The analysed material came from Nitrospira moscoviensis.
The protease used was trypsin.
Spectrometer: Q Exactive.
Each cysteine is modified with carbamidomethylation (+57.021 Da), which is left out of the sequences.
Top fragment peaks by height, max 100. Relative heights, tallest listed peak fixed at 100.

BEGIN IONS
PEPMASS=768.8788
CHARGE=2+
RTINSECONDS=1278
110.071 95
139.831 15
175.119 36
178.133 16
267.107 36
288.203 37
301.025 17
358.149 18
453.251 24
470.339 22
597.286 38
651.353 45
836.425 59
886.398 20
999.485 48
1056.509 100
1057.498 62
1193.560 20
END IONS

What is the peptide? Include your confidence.
LTEHGYGQPHELR (prob. 0.99)

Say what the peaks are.
110.071: immonium H; 175.119: y1; 267.107: EH internal; 288.203: y2; 358.149: HGY internal; 597.286: y10 2+; 651.353: y5; 836.425: y7; 886.398: b8; 999.485: y8; 1056.509: y9; 1193.560: y10

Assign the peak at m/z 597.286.
The identity of the m/z 597.286 peak is y10 2+: the last 10 residues (HGYGQPHELR), charge 2+.

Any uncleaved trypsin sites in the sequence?
Zero missed sites.